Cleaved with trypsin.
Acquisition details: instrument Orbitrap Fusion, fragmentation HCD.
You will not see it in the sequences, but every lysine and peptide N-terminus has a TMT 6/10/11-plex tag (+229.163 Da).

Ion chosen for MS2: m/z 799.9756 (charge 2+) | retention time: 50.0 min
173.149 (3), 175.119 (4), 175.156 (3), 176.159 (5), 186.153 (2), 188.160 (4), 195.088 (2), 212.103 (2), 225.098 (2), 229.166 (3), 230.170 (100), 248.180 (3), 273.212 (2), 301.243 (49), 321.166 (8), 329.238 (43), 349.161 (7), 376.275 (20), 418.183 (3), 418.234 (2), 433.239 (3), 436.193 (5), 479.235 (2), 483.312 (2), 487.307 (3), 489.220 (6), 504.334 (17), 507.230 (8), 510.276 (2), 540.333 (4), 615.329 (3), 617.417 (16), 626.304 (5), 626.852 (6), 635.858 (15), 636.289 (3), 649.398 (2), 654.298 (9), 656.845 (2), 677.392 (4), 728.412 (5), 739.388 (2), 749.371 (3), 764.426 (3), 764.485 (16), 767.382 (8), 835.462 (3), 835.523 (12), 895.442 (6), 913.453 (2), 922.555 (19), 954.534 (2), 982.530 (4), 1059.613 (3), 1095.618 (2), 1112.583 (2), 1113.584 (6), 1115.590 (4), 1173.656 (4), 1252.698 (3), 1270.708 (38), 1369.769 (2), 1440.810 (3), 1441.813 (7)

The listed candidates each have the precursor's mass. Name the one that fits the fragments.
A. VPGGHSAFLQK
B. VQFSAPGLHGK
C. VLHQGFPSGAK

The peptide is VPGGHSAFLQK (A). Matched b and y fragment ions: 19 for A, 4 for B and 6 for C.

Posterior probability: 99%
Fragment annotation: [(230.170, "intact tag"), (301.243, "a1"), (329.238, "b1"), (1270.708, "y10"), (376.275, "y1"), (922.555, "y6"), (504.334, "y2"), (617.417, "y3"), (764.485, "y4"), (635.858, "y10++"), (835.523, "y5"), (507.230, "PGGHSA internal"), (349.161, "PGGH internal"), (626.852, "y10-H2O++"), (436.193, "PGGHS internal"), (677.392, "b5"), (982.530, "b8"), (1173.656, "y9"), (540.333, "b4"), (764.426, "b6"), (835.462, "b7"), (1059.613, "y7"), (1252.698, "y10-H2O"), (487.307, "y2-NH3"), (1095.618, "b9"), (649.398, "a5"), (483.312, "b3"), (225.098, "HS internal"), (954.534, "a8"), (212.103, "PGG internal"), (195.088, "GH internal"), (418.234, "b7++")]